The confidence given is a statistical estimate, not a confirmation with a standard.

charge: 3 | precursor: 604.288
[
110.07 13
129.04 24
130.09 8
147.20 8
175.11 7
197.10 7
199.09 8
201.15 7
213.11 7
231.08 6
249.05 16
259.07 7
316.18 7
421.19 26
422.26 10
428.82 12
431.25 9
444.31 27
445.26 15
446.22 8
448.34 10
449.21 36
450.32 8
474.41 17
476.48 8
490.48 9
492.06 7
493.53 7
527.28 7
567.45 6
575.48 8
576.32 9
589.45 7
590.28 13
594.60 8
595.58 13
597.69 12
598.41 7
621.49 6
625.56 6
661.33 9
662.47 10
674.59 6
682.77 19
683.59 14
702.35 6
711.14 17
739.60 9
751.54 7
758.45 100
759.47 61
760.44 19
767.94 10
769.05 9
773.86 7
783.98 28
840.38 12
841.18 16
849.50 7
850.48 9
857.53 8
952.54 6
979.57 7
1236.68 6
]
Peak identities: y1 = 175.11, y3++ = 201.15, y7 = 751.54, y10 = 979.57, y10++ = 490.48, y12++ = 576.32, y14++ = 662.47, y15++ = 711.14, y16++ = 739.60, y16+++ = 493.53, y17++ = 767.94, y12-H2O++ = 567.45, b2-H2O = 259.07, b3-H2O = 316.18, a2 = 249.05, precursor-H2O+++ = 598.41, H immonium = 110.07
Sequence: EFGGPDGGDGGNGGHVILR [0.99]
Modified residues: none; Calculated monoisotopic mass: 1809.8394 Da; Cleavages seen: 9 of 18; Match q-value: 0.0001; Protein's organism: Homo sapiens; Neutral mass: 1809.842 Da; Residues whose order the peaks leave open: E1-F2, D6-G7, G8-D9, G10-N12, G13-V16

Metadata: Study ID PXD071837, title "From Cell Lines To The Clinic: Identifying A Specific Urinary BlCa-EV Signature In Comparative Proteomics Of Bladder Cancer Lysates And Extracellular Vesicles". Taxon: Homo sapiens. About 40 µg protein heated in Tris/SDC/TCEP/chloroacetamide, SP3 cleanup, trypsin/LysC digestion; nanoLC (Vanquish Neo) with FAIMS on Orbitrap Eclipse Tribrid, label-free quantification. Digestion: trypsin. The fragmentation method was HCD, and the measurements were made on Orbitrap Eclipse. MS2 resolution: low (0.5 m/z tolerance).